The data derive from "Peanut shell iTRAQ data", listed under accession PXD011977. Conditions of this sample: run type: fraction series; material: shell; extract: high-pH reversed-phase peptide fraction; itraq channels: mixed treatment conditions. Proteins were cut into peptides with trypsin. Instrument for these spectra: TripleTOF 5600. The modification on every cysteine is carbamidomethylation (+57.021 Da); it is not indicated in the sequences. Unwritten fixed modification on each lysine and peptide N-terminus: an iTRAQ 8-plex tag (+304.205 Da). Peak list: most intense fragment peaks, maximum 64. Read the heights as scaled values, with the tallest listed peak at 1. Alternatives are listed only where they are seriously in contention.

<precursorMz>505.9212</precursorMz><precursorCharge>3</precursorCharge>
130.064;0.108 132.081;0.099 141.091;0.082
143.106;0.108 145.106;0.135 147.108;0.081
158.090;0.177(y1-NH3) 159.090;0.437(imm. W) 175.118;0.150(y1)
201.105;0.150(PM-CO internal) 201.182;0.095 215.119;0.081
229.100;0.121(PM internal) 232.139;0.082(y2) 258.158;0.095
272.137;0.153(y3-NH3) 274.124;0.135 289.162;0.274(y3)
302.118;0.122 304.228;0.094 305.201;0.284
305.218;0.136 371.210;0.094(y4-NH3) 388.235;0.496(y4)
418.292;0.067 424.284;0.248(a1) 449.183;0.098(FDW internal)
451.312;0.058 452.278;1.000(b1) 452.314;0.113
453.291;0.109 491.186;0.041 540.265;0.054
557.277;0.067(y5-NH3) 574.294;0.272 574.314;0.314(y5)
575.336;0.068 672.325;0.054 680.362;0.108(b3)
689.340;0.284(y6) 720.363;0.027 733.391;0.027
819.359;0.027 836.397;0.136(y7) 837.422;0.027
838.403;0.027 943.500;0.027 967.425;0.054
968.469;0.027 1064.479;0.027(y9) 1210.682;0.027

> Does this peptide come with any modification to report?
Modifications to report: none.

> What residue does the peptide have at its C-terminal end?
The residue is arginine (R).

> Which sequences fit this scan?
FPMFDWVGGR
Estimated confidence: 0.99
Lower-ranked matches: none found